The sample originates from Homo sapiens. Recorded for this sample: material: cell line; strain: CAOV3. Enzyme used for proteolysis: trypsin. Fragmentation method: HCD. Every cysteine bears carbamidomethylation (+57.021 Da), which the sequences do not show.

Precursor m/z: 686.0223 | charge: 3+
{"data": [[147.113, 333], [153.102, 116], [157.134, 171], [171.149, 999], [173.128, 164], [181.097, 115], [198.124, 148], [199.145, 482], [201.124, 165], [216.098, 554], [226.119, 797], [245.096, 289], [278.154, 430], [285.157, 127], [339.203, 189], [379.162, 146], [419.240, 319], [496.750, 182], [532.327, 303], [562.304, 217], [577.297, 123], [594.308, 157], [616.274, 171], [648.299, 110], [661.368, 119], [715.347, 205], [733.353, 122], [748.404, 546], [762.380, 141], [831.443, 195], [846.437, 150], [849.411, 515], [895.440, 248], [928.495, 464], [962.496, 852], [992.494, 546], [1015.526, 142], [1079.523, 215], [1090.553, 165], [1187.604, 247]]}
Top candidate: VVSQYSSLLSPM[Oxidation]SVNAVMK
Certainty: 99%
Modifications: oxidation on M12
Chemical formula: C89H150N22O29S2
Monoisotopic mass: 2055.0380 Da
Intensity explained: 61%
Bonds covered: 10 of 18
Protein's organism: Homo sapiens
Order not shown by the fragments: S3-Y5, S6-L9, N15-V17
Marked peaks: y1 147.113, a2 171.149, internal SL-CO 173.128, b2 199.145, internal SL 201.124, internal SQ 216.098, internal PM[Oxidation] 245.096, y2 278.154, internal VNA 285.157, internal SQY 379.162, y9(2+) 496.750, y5 562.304, b5 577.297, internal PM[Oxidation]SVNA 616.274, y6 661.368, b7-H2O 733.353, y7 748.404, y8-CH4SO 831.443, b8-H2O 846.437, y8 895.440, y9-CH4SO 928.495, y9 992.494, y10-CH4SO 1015.526, y10 1079.523